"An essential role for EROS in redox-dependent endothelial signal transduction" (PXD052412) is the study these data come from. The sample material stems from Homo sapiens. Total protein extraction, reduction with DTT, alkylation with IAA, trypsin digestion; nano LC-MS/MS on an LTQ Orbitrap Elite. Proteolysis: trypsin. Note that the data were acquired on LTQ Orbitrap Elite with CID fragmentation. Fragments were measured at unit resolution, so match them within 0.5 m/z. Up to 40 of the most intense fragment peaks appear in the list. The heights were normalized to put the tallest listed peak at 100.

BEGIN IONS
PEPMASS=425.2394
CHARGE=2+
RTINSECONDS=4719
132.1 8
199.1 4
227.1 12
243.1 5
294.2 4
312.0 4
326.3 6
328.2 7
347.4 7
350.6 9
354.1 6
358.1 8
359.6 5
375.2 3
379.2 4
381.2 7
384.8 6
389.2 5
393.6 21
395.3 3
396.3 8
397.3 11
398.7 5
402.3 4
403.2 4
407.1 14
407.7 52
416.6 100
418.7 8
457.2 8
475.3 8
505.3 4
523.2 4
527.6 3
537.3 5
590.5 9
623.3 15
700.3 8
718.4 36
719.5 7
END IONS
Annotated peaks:
m/z 132.1: y1
m/z 199.1: a2
m/z 227.1: b2
m/z 243.1: y2-NH3
m/z 328.2: b3
m/z 358.1: y3-NH3
m/z 375.2: y3
m/z 416.6: parent-H2O(2+)
m/z 457.2: b4-H2O
m/z 475.3: b4
m/z 623.3: y5
m/z 700.3: b6-H2O
m/z 718.4: b6
m/z 719.5: b6 isotope
Match: ILTFDQL (prob. 0.95)
Theoretical neutral mass: 848.4644 Da
Precursor error: -0.1 ppm
Intensity explained: 51%
Backbone bonds with an ion: 4 of 6
Species: Homo sapiens
Measured neutral mass: 848.464 Da
Termini: one end was not made by the enzyme
Order taken from the database: D5-Q6